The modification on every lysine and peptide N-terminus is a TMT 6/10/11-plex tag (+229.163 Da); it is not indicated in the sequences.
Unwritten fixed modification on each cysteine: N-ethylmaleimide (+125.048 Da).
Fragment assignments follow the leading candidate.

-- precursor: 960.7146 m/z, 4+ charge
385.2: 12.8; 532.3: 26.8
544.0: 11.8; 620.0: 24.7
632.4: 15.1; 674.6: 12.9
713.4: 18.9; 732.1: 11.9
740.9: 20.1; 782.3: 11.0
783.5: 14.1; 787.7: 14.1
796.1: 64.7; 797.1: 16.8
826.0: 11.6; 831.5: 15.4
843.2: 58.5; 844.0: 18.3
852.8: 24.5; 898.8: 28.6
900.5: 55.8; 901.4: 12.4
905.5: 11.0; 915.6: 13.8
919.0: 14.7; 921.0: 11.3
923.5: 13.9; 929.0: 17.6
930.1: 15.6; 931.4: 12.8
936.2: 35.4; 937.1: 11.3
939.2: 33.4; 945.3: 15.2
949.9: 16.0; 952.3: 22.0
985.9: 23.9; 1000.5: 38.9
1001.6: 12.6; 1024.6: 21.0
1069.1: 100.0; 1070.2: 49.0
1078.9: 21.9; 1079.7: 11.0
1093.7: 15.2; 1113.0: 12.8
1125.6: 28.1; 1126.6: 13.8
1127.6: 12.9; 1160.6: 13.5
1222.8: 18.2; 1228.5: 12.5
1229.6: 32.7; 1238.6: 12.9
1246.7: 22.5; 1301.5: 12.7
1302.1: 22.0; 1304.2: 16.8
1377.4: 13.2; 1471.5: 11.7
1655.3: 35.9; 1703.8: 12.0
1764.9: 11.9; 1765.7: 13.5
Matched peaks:
y2: 532.3
y9: 1238.6
y9 2+: 620.0
y13 2+: 843.2
y15 2+: 936.2
y16 2+: 1000.5
y17 2+: 1069.1
y18 2+: 1125.6
y20 2+: 1246.7
y20 3+: 831.5
y21 2+: 1304.2
y22 2+: 1377.4
y22 3+: 919.0
y24 3+: 1024.6
b4: 632.4
b5 2+: 385.2
b7 2+: 544.0
b10 2+: 732.1
b11 2+: 796.1
b12: 1703.8
b12 2+: 852.8
b13 2+: 921.0
b14 2+: 985.9
b16 2+: 1078.9
b20 2+: 1301.5
b28 3+: 1222.8
b6 or y14 2+: 900.5
Proposed peptide: MTVAHMWFDNQIHEADTTEDQSGATFDKR
Est. probability: 0.99
Mods: only the fixed ones | Error: +5.4 ppm | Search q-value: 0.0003 | Source protein: Sodium/potassium-transporting ATPase subunit alpha-2 (Atp1a2, Q6PIE5) | Protein positions: 384-412 | Organism: Mus musculus | Observed mass: 3838.829 Da

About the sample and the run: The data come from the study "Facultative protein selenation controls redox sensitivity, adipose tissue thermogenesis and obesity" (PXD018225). The biological source of the sample is Mus musculus. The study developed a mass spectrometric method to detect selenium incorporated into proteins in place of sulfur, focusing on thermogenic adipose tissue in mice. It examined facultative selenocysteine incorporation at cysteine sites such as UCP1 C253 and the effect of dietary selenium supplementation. Protease for the digest: trypsin. MS2 spectra: CID, acquired on LTQ Orbitrap Velos. The fragment scans are low resolution (about ±0.5 m/z).